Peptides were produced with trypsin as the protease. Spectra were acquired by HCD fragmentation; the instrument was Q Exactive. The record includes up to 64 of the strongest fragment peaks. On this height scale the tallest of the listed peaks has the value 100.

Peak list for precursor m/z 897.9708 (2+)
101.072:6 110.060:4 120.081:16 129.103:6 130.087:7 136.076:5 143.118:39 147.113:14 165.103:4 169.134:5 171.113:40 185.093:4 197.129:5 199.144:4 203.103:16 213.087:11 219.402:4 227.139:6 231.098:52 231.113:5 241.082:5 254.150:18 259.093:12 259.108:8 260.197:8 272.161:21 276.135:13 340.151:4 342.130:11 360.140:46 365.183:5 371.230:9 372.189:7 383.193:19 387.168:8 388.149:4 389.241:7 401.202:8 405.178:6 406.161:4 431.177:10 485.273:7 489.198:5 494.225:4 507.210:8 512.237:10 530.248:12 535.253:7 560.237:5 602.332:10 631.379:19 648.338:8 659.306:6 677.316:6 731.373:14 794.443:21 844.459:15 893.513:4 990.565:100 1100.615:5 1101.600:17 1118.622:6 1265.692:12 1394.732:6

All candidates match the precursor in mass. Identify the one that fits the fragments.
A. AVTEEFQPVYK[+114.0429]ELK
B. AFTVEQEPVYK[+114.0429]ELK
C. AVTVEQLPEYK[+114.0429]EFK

The answer is A, AVTEEFQPVYK[+114.0429]ELK. b and y ion matches: 15 for A, 7 for B and 5 for C.

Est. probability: 99%
Ions assigned: y1 at 147.113, y2 at 260.197, y3 at 389.241, y4 at 631.379, y5 at 794.443, y6 at 893.513, y7 at 990.565, y8 at 1118.622, y9 at 1265.692, y10 at 1394.732, b2 at 171.113, b3 at 272.161, b4 at 401.202, b5 at 530.248, b6 at 677.316, y1-18 at 129.103, y1-17 at 130.087, y3-18 at 371.230, y8-18 at 1100.615, y8-17 at 1101.600, b3-18 at 254.150, b4-18 at 383.193, b5-18 at 512.237, b6-18 at 659.306, a2 at 143.118, internal PV-28 at 169.134, internal PV at 197.129, internal TE-28 at 203.103, internal TE-18 at 213.087, internal TE at 231.098, internal EE-18 at 241.082, internal EE at 259.093, internal FQ at 276.135, internal TEE-18 at 342.130, internal TEE at 360.140, internal K[+114.0429]E at 372.189, internal EFQ-18 at 387.168, internal EEF-18 at 388.149, internal EFQ at 405.178, internal EEF at 406.161, internal K[+114.0429]EL at 485.273, internal TEEF at 507.210, internal YK[+114.0429]E at 535.253, internal PVYK[+114.0429] at 602.332, internal YK[+114.0429]EL at 648.338, internal PVYK[+114.0429]E at 731.373, internal PVYK[+114.0429]EL at 844.459, imm Q at 101.072, imm F at 120.081, imm Y at 136.076